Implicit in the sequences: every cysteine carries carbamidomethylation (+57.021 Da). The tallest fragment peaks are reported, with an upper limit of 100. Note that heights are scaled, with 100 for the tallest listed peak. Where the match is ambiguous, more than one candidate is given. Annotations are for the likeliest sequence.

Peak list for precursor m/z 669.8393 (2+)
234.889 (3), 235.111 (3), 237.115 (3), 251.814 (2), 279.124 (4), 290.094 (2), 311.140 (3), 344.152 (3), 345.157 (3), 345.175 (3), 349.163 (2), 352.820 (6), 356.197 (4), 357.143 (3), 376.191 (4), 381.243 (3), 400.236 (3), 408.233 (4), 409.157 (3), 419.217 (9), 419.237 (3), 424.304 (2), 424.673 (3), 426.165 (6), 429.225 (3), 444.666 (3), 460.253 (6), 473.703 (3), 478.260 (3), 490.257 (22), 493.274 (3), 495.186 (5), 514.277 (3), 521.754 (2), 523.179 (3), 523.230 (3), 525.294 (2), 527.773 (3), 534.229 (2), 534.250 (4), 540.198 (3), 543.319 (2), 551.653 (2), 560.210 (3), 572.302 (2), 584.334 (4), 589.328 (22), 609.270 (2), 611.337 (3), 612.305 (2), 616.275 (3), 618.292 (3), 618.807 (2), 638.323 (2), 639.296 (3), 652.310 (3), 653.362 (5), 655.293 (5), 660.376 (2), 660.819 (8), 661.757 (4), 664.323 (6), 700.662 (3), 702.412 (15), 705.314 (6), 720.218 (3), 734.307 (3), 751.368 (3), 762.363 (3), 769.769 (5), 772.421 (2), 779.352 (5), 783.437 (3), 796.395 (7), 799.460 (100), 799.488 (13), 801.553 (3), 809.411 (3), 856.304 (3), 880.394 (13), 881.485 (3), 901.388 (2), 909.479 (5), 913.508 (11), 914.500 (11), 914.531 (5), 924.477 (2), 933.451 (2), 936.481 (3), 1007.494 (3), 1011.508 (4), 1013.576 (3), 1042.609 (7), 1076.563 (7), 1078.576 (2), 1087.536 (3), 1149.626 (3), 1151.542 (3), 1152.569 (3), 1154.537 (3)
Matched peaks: [(419.217, "y4"), (490.257, "y5 +A"), (589.328, "y6 +V"), (702.412, "y7 +L"), (799.460, "y8 +P"), (400.236, "y8^2"), (913.508, "y9 +N"), (1076.563, "y10 +Y"), (426.165, "b3 +DFY"), (1007.494, "b9"), (572.302, "y6-NH3"), (523.179, "b4-NH3"), (235.111, "a2")]
Hits:
1. DFYNPLVASGQK	very high
Chemical formula: C61H91N15O19
Intensity explained: 40%
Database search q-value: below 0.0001
Protein: Claudin-4 (CLDN4, Q6BBL6)
Location: 146-157
Measured neutral mass: 1337.664 Da
Order taken from the database: D1-F2, G10-K12

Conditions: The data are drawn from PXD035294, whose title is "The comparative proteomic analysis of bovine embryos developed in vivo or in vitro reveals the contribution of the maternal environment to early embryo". The biological material was derived from Bos taurus. The digestion used trypsin. Data acquired on timsTOF.